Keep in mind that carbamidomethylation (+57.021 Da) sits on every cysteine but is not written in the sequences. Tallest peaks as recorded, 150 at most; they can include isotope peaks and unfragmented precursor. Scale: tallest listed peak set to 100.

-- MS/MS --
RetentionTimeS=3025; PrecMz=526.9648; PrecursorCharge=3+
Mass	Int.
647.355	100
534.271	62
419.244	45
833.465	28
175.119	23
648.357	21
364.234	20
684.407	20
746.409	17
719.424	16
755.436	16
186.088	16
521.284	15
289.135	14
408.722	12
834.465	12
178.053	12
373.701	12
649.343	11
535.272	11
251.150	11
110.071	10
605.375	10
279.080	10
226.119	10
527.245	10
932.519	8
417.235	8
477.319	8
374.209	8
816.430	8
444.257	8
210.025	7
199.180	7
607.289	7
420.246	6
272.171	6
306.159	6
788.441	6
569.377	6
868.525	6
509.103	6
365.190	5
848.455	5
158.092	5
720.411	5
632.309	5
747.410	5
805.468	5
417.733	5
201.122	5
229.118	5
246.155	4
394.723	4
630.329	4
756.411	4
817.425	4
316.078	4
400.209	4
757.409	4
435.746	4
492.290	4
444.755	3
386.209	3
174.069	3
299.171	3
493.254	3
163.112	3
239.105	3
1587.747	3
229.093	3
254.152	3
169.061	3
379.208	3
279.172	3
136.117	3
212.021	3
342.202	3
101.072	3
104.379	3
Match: LIHLQNNVLDIMR, almost certain, 99%
Modified residues: none
Theoretical neutral mass: 1577.8712 Da
Error: +0.9 ppm
Cleavages seen: 10 of 12
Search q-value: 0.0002
Observed mass: 1577.873 Da
Order not shown by the fragments: L1-H3
Peak identities:
- 175.12: y1
- 306.16: y2
- 419.24: y3
- 534.27: y4
- 647.36: y5
- 364.23: b3
- 477.32: b4
- 605.38: b5
- 719.42: b6
- 833.47: b7
- 417.24: b7++
- 158.09: y1-NH3
- 289.14: y2-NH3
- 630.33: y5-NH3
- 816.43: b7-NH3
- 408.72: b7-NH3++
- 199.18: a2
- 805.47: a7
- 521.28: parent-NH3+++
- 201.12: int(LD-CO)
- 229.09: int(NN)
- 229.12: int(LD)
- 251.15: int(IH)
- 342.20: int(LDI)
- 379.21: int(HLQ)
- 492.29: int(IHLQ)
- 493.25: int(HLQN)
- 101.07: imm(Q)
- 110.07: imm(H)
- 417.73: b7++ iso1
- 420.25: y3 iso1
- 535.27: y4 iso1
- 648.36: y5 iso1
- 834.47: b7 iso1
Looks chimeric with: ANLADALLPR/2 at m/z 527.31, with b2 186.09, y2 272.17, b3 299.17, y5 569.38, y6 684.41, y8 868.53

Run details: The protease used was trypsin. For these measurements the instrument was Q Exactive and fragmentation was done by HCD.